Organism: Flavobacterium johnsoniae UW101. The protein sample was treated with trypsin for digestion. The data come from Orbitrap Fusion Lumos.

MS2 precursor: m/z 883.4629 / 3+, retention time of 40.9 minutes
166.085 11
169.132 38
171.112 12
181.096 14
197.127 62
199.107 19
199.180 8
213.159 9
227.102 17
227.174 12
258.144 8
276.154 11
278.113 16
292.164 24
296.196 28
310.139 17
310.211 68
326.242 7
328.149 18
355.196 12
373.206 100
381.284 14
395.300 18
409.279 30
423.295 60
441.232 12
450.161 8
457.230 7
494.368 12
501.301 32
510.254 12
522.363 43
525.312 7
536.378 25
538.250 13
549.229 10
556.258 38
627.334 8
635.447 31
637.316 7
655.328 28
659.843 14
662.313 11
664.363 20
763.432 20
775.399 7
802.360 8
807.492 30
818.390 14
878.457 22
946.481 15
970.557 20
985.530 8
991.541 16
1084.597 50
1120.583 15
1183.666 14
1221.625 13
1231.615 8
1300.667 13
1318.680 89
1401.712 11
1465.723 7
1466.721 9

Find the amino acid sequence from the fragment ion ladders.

The precursor sits at m/z 883.4629 with charge 3+, so the neutral mass is 2647.367 Da.

Reading from the C-terminal end, the y series starts at water plus a proton (19.018):
y2 276.154: +257.136 = a gap that could be A + W, or E + K, or R + T
y3 373.206: +97.052 = P
y4 501.301: +128.095 = K
y5 664.363: +163.062 = Y
y6 763.432: +99.069 = V
y7 878.457: +115.025 = D
y8 991.541: +113.084 = L/I
y9 1120.583: +129.042 = E
y10 1221.625: +101.042 = T
y11 1318.680: +97.055 = P
y12 1465.723: +147.043 = M(+15.99)
Gap from the last y ion to MH+: 1182.65 = residues not identified by this step

b-ion series, N-terminus onward, starting at 1.007 (a proton):
b2 197.127: +196.120 = a gap that could be P + V
b3 296.196: +99.069 = V
b4 409.279: +113.083 = L/I
b5 522.363: +113.084 = L/I
b6 635.447: +113.084 = L/I
b8 807.492: +172.045 = a gap that could be D + G
b9 970.557: +163.065 = Y
b10 1084.597: +114.040 = N
b11 1183.666: +99.069 = V

Sequence with mass gaps: [196.120 Da]VLLL[172.045 Da]YNVM(ox)PTELDVYKP[257.136 Da]. Leu and Ile weigh the same, so both are written L.

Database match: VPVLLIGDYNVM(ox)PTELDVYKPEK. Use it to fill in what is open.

Gap 196.120 -> VP (196.121)
Gap 172.045 -> GD (172.048)
Gap 257.136 -> EK (257.138)
Peptide mass: 2647.382 Da (calculated).

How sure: strong, 95%
Assigned peaks: a2+ 169.13, int. IG 171.11, int. PT-H2O 181.10, b2+ 197.13, int. PT 199.11, int. LL-CO 199.18, int. VL 213.16, int. PE 227.10, int. LL 227.17, y2-H2O+ 258.14, y2+ 276.15, int. YN 278.11, int. YK 292.16, b3+ 296.20, int. PTE-H2O 310.14, int. PVL 310.21, int. VLL 326.24, int. PTE 328.15, y3-H2O+ 355.20, y3+ 373.21, a4+ 381.28, b4+ 409.28, int. PVLL 423.30, int. PTEL 441.23, int. GDYN 450.16, int. ELDV 457.23, a5+ 494.37, y4+ 501.30, b5+ 522.36, int. PVLLI 536.38, int. PTELD 556.26, b6+ 635.45, int. PTELDV 655.33, y11++ 659.84, y5+ 664.36, y6+ 763.43, b8+ 807.49, y7+ 878.46, b9+ 970.56, y8+ 991.54, b10+ 1084.60, y9+ 1120.58, b11+ 1183.67, y10+ 1221.63, y11-H2O+ 1300.67, y11+ 1318.68, y12-CH4SO+ 1401.71, y12+ 1465.72, y12+ isotope 1466.72